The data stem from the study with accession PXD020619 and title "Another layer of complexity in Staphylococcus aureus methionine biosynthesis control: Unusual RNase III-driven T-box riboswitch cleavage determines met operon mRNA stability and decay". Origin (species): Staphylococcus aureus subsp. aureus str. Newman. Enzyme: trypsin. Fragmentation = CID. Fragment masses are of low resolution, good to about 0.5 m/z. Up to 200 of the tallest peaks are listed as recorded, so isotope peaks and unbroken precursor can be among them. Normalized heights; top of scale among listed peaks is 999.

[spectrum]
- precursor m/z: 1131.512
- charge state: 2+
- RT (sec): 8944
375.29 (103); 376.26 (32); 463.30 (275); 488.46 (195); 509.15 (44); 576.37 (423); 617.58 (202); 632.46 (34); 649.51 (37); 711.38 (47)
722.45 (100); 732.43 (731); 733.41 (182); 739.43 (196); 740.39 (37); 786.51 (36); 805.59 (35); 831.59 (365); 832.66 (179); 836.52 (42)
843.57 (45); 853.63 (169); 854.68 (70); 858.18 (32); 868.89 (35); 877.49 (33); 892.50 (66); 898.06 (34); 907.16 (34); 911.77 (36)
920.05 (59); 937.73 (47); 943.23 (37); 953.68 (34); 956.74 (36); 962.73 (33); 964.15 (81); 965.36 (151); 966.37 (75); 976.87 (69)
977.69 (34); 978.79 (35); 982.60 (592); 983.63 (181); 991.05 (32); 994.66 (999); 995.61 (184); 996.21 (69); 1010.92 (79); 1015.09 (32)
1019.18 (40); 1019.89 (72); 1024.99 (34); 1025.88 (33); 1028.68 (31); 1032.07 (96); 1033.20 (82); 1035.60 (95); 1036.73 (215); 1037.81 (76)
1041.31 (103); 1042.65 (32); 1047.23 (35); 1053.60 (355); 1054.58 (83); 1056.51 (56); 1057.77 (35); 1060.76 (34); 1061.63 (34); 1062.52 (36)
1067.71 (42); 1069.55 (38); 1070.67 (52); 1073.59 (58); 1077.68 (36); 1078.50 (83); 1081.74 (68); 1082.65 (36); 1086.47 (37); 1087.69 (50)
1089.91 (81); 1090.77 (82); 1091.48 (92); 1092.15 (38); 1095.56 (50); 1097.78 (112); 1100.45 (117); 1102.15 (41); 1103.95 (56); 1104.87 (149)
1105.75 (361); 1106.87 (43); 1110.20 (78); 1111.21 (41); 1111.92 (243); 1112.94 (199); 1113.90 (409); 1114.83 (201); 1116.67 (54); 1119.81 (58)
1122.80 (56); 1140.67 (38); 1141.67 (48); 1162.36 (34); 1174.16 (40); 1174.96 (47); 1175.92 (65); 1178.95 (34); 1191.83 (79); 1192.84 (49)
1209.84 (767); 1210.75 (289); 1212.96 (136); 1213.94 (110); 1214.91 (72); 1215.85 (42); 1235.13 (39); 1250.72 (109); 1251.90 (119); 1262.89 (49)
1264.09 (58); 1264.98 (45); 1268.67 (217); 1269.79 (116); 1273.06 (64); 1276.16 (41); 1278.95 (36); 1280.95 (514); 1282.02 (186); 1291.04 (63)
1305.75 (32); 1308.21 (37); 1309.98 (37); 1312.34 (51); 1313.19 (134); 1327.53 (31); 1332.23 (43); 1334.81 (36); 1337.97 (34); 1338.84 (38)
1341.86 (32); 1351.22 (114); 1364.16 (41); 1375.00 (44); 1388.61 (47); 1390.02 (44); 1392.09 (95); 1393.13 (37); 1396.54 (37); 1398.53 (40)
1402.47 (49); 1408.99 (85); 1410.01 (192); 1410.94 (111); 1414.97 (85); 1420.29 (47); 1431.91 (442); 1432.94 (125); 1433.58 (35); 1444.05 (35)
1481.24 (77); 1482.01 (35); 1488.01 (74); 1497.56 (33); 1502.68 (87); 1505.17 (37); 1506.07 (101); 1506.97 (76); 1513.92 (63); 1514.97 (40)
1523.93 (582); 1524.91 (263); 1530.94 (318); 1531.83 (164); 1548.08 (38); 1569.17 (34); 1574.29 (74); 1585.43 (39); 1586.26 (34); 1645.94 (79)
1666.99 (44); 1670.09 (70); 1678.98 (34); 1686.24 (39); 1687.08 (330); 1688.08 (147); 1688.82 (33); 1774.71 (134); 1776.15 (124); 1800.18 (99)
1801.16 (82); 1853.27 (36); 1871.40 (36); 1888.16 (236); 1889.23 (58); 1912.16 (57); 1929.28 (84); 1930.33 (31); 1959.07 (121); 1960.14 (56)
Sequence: [Carbamidomethyl]-FEELYNEASQYVDELAER
Estimated probability: 70%
Peaks accounted for:
  375.29 y3
  376.26 y3 13C
  463.30 b3
  488.46 y4
  576.37 b4
  617.58 y5
  732.43 y6
  733.41 y6 13C
  739.43 b5
  740.39 b5 13C
  831.59 y7
  832.66 y7 13C
  836.52 b6-NH3
  853.63 b6
  854.68 b6 13C
  965.36 y16^2 or b7-NH3
  982.60 b7
  983.63 b7 13C
  994.66 y8
  995.61 y8 13C
  1035.60 b8-H2O
  1036.73 b8-NH3
  1037.81 b8-NH3 13C
  1053.60 b8
  1054.58 b8 13C
  1140.67 b9
  1191.83 y10-H2O
  1209.84 y10
  1210.75 y10 13C
  1250.72 b10-H2O
  1268.67 b10
  1269.79 b10 13C
  1280.95 y11
  1282.02 y11 13C
  1410.01 y12
  1410.94 y12 13C
  1431.91 b11
  1432.94 b11 13C
  1523.93 y13
  1524.91 y13 13C
  1530.94 b12
  1531.83 b12 13C
  1645.94 b13
  1687.08 y14
  1688.08 y14 13C
  1800.18 y15
  1801.16 y15 13C
  1888.16 b15
  1889.23 b15 13C
  1929.28 y16
  1930.33 y16 13C
  1959.07 b16
  1960.14 b16 13C